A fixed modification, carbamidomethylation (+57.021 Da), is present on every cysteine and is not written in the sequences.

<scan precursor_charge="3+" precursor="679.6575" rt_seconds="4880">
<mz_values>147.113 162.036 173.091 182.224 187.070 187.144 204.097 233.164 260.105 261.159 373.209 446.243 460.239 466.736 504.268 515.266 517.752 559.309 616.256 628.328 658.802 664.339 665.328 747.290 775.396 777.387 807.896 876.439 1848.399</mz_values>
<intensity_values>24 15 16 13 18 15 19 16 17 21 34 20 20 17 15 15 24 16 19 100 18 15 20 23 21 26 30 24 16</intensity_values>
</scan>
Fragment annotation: 147.113 y1 | 173.091 internal TA | 260.105 b2 | 373.209 y3 | 460.239 y4 | 628.328 y6 | 747.290 b6 | 775.396 y7 | 876.439 y8
ID: MQTEEQLTAETFPASPEK
Confidence: fairly confident, 90%
Alternative assignments: none close
PTMs: none
Formula: C87H137N21O33S
Explained intensity: 43%
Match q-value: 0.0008
Taxon: Bacillus atrophaeus
Precursor neutral mass: 2035.951 Da

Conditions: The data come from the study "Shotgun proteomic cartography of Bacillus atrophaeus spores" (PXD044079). Origin (species): Bacillus atrophaeus ATCC 9372. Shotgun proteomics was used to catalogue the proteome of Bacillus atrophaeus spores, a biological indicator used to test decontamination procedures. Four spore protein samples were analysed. The sample: strain: ATCC 9372; material: spores; extract: SDS-PAGE single band, trypsin digest. Proteins were subjected to digestion with trypsin. Mass spectrometer: Q Exactive HF.